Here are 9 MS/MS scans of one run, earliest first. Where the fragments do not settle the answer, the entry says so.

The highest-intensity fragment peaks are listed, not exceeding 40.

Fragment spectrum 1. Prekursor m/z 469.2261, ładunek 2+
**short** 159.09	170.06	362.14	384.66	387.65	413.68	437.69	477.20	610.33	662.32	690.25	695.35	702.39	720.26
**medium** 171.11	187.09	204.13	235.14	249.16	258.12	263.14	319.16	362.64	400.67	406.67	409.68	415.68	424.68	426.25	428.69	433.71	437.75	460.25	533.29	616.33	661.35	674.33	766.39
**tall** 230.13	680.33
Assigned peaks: 204.13 -> y2+; 319.16 -> y3+; 533.29 -> y4+; 680.33 -> y5+; 433.71 -> y6++; 258.12 -> b2+; 616.33 -> y5-CH4SO+; 662.32 -> y5-H2O+; 230.13 -> a2+; 477.20 -> int M(ox)K(hib)D; 159.09 -> immonium W
Top candidate: AWM(ox)K(hib)DGK - highly likely, 90%

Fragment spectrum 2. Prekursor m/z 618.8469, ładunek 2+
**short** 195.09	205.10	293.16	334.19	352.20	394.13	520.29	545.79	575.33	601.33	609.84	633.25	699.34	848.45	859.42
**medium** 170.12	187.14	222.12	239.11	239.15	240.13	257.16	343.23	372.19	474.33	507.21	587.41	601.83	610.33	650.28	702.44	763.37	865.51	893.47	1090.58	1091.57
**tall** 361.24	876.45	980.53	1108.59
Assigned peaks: 361.24 -> y2+; 474.33 -> y3+; 587.41 -> y4+; 702.44 -> y5+; 865.51 -> y6+; 980.53 -> y7+; 1108.59 -> y8+; 257.16 -> b2+; 372.19 -> b3+; 650.28 -> b5+; 763.37 -> b6+; 876.45 -> b7+; 1090.58 -> b8+; 545.79 -> b8++; 343.23 -> y2-H2O+; 1091.57 -> y8-NH3+; 239.15 -> b2-H2O+; 240.13 -> b2-NH3+; 633.25 -> b5-NH3+; 859.42 -> b7-NH3+; 848.45 -> a7+; 609.84 -> precursor-H2O++; 610.33 -> precursor-NH3++; 394.13 -> int DYD; 507.21 -> int DYDL
Top candidate: KQDYDLIK(hib)K - highly likely, 90%

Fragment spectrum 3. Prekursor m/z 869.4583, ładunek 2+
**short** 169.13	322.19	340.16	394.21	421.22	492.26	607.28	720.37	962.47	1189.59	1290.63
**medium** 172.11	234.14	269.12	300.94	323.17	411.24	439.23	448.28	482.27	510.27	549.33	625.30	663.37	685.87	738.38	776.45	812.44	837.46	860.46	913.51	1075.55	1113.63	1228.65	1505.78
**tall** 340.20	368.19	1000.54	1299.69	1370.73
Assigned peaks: 234.14 -> y2+; 448.28 -> y3+; 549.33 -> y4+; 663.37 -> y5+; 776.45 -> y6+; 913.51 -> y7+; 1000.54 -> y8+; 1113.63 -> y9+; 1228.65 -> y10+; 1299.69 -> y11+; 1370.73 -> y12+; 685.87 -> y12++; 812.44 -> y15++; 269.12 -> b4+; 368.19 -> b5+; 439.23 -> b6+; 510.27 -> b7+; 625.30 -> b8+; 738.38 -> b9+; 962.47 -> b11+; 1075.55 -> b12+; 1189.59 -> b13+; 1290.63 -> b14+; 421.22 -> b6-H2O+; 492.26 -> b7-H2O+; 607.28 -> b8-H2O+; 720.37 -> b9-H2O+; 340.20 -> a5+; 411.24 -> a6+; 482.27 -> a7+; 860.46 -> precursor-H2O++
Top candidate: GGPGVAADISHINTK(hib)SK - highly likely, 90%

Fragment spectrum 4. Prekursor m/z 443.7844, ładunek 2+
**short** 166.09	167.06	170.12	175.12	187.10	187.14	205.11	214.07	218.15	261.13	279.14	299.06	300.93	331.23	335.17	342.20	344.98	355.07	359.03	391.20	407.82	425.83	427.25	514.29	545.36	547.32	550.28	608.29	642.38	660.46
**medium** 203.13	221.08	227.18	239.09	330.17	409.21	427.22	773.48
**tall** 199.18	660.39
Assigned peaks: 218.15 -> y2+; 331.23 -> y3+; 545.36 -> y4+; 660.39 -> y5+; 773.48 -> y6+; 227.18 -> b2+; 342.20 -> b3+; 642.38 -> y5-H2O+; 199.18 -> a2+; 330.17 -> int DK(hib); 514.29 -> int DK(hib)IA
Top candidate: LLDK(hib)IAK - highly likely, 90%

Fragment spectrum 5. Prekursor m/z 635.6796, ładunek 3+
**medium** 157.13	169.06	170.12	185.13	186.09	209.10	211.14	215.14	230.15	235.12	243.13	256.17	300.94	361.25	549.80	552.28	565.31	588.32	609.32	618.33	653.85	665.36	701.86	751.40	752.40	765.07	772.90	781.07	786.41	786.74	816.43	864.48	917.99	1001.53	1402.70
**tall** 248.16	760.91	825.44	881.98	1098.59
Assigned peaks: 248.16 -> y2+; 361.25 -> y3+; 751.40 -> y6+; 864.48 -> y7+; 1001.53 -> y8+; 1098.59 -> y9+; 549.80 -> y9++; 618.33 -> y10++; 653.85 -> y11++; 760.91 -> y12++; 825.44 -> y13++; 881.98 -> y14++; 588.32 -> y14+++; 256.17 -> b3+; 772.90 -> b13++; 230.15 -> y2-H2O+; 609.32 -> y10-H2O++; 752.40 -> y12-NH3++; 816.43 -> y13-H2O++; 157.13 -> int AL-CO; 185.13 -> int AL; 209.10 -> int AH; 215.14 -> int IT; 235.12 -> int HP; 243.13 -> int LE; 552.28 -> int EK(hib)AH
Top candidate: AALEK(hib)AHPHLNFEITK - highly likely, 90%

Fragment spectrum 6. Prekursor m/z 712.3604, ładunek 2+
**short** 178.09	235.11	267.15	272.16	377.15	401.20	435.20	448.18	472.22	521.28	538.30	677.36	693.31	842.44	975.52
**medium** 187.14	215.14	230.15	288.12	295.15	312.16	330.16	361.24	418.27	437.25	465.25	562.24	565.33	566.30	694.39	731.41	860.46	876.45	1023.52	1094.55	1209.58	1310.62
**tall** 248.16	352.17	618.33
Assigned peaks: 361.24 -> y2+; 521.28 -> y3+; 618.33 -> y4+; 731.41 -> y5+; 860.46 -> y6+; 1023.52 -> y7+; 1094.55 -> y8+; 1209.58 -> y9+; 1310.62 -> y10+; 215.14 -> b2+; 330.16 -> b3+; 401.20 -> b4+; 693.31 -> b6+; 842.44 -> y6-H2O+; 312.16 -> b3-H2O+; 187.14 -> a2+; 235.11 -> int AY; 288.12 -> int TDA; 472.22 -> int PC(cam)K(hib)
Top candidate: ITDAYELPC(cam)K(hib)K - more likely than not, 80%; alternatively ITDAYELPC(cam)KK(hib) - less likely, 10%

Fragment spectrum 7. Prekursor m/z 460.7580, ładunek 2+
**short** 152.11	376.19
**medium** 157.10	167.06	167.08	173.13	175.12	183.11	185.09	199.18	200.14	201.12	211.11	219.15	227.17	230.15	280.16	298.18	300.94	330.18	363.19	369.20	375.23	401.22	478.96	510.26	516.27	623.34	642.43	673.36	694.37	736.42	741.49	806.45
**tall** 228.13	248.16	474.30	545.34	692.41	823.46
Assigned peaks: 248.16 -> y2+; 363.19 -> y3+; 510.26 -> y4+; 623.34 -> y5+; 736.42 -> y6+; 823.46 -> y7+; 185.09 -> b2+; 298.18 -> b3+; 673.36 -> b6+; 230.15 -> y2-H2O+; 167.08 -> b2-H2O+; 280.16 -> b3-H2O+; 157.10 -> a2+; 376.19 -> int LFD
Top candidate: PSILFDTK - highly likely, 95%

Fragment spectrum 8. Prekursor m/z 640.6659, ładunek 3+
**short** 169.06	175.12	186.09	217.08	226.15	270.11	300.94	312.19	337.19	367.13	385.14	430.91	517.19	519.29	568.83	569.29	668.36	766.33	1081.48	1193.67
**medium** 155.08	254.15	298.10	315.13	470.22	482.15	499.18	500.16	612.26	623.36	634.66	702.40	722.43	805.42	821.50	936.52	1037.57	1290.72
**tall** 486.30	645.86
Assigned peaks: 175.12 -> y1+; 486.30 -> y3+; 623.36 -> y4+; 312.19 -> y4++; 722.43 -> y5+; 821.50 -> y6+; 936.52 -> y7+; 1037.57 -> y8+; 519.29 -> y8++; 568.83 -> y9++; 1193.67 -> y10+; 1290.72 -> y11+; 645.86 -> y11++; 702.40 -> y12++; 186.09 -> b2+; 315.13 -> b3+; 517.19 -> b5+; 169.06 -> b2-NH3+; 298.10 -> b3-NH3+; 385.14 -> b4-NH3+; 499.18 -> b5-H2O+; 500.16 -> b5-NH3+; 612.26 -> b6-H2O+; 766.33 -> b8-H2O+; 1081.48 -> b11-H2O+; 634.66 -> precursor-H2O+++; 155.08 -> int PG; 217.08 -> int ES; 254.15 -> int PGV; 470.22 -> int PGVTD; 569.29 -> int PGVTDV
Top candidate: QGESDIPGVTDVVHPK(hib)R - highly likely, 90%

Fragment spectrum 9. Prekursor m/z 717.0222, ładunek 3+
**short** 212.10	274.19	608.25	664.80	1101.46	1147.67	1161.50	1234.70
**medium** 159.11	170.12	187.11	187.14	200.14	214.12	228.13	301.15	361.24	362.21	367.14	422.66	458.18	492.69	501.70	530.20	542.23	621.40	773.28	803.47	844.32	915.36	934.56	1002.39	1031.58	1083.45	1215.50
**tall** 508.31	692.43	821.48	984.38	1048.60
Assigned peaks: 361.24 -> y2+; 508.31 -> y3+; 621.40 -> y4+; 692.43 -> y5+; 821.48 -> y6+; 934.56 -> y7+; 1048.60 -> y8+; 1147.67 -> y9+; 1234.70 -> y10+; 367.14 -> b3+; 530.20 -> b4+; 773.28 -> b7+; 844.32 -> b8+; 422.66 -> b8++; 915.36 -> b9+; 458.18 -> b9++; 1002.39 -> b10+; 501.70 -> b10++; 1101.46 -> b11+; 1215.50 -> b12+; 608.25 -> b12++; 664.80 -> b13++; 803.47 -> y6-H2O+; 1031.58 -> y8-NH3+; 984.38 -> b10-H2O+; 492.69 -> b10-H2O++; 1083.45 -> b11-H2O+; 542.23 -> b11-H2O++; 159.11 -> int SV-CO; 187.11 -> int SV; 200.14 -> int NI-CO; 214.12 -> int VN; 228.13 -> int NI; 301.15 -> int SVN; 362.21 -> int FK(hib)
Top candidate: NDHYGGEAASVNIEALFK(hib)K - highly likely, 90%

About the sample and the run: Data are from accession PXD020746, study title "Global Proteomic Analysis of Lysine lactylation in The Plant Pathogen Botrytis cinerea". Proteolytic enzyme: trypsin. Mass spectrometer: Q Exactive HF. Fragmentation method: HCD.